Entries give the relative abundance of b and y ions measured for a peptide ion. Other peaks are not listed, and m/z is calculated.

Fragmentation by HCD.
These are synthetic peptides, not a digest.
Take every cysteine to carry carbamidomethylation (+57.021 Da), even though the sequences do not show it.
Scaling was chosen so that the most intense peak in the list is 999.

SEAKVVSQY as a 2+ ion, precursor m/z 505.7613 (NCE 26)
182.081 999 y1
217.082 859 b2
288.119 90 b3
307.679 30 b6²⁺
310.140 140 y2
351.195 60 b7²⁺
397.172 220 y3
415.224 140 b8²⁺
416.214 80 b4
496.240 70 y4
515.282 250 b5
614.351 819 b6
701.383 340 b7
723.404 100 y6
794.441 559 y7
829.441 539 b8

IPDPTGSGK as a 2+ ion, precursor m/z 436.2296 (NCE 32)
147.113 10 y1
204.134 20 y2
211.144 30 b2
273.648 120 y6²⁺
291.166 30 y3
326.171 20 b3
348.188 80 y4
379.688 490 y8²⁺
449.235 60 y5
546.288 999 y6
661.315 220 y7
758.368 260 y8

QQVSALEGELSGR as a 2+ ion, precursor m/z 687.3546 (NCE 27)
232.140 83 y2
257.124 416 b2
319.172 208 y3
356.193 208 b3
432.257 208 y4
559.296 42 y11²⁺
561.299 83 y5
618.321 874 y6
747.363 916 y7
860.447 749 y8
931.484 375 y9
1018.516 999 y10
1117.585 666 y11

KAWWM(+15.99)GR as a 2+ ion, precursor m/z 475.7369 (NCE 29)
175.119 53 y1
200.139 200 b2
232.140 67 y2
376.171 67 y5²⁺
379.176 133 y3
386.219 107 b3
565.255 506 y4
572.298 27 b4
751.334 999 y5
822.372 906 y6